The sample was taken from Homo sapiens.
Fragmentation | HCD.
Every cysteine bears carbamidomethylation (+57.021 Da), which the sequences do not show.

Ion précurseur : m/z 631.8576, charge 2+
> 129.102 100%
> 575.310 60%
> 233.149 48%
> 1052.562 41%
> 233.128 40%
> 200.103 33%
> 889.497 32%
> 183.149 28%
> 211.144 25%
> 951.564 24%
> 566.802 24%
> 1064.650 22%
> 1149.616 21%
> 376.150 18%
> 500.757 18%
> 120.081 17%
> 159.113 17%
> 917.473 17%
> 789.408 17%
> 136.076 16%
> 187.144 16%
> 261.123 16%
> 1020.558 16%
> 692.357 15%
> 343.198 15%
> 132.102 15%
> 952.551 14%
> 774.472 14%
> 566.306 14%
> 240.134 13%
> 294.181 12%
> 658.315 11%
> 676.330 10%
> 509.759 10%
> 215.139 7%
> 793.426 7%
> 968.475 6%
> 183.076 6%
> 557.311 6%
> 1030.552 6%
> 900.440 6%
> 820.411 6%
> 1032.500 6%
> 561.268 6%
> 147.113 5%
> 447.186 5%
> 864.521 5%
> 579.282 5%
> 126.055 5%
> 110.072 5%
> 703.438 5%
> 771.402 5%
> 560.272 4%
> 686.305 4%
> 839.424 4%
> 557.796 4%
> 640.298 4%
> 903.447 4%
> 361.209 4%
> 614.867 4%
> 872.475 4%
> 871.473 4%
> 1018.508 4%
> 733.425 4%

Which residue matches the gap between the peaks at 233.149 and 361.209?
Observed difference: 128.060. Matching residue: glutamine (Q). Residue mass: 128.059.

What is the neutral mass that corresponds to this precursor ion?
It comes to 1261.701 Da, via (m/z − 1.00728) × 2.

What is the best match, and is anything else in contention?
IPYDAKTIQTI - near certain, 99%

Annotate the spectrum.
132.10 y1, 136.08 Y immonium, 183.15 a2, 211.14 b2, 215.14 y2-H2O, 233.13 internal PY-CO, 233.15 y2, 261.12 internal PY, 343.20 y3-H2O, 361.21 y3, 376.15 internal PYD, 447.19 internal PYDA, 557.80 b10-NH3^2, 560.27 b5, 566.31 b10^2, 566.80 y10-NH3^2, 575.31 y10^2, 676.33 internal PYDAKT, 703.44 y6, 771.40 b7-H2O, 774.47 y7, 789.41 b7, 872.48 y8-NH3, 889.50 y8, 1030.55 b9, 1052.56 y9, 1149.62 y10

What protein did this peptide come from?
Leucine-rich repeat and coiled-coil domain-containing protein 1 (LRRCC1, Q9C099), residues 353 to 363.

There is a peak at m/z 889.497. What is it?
The annotation at m/z 889.497 is y8, which stands for the last 8 residues (DAKTIQTI), charge 1+.

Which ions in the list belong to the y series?
y1, y2, y3, y6, y7, y8, y9 and y10.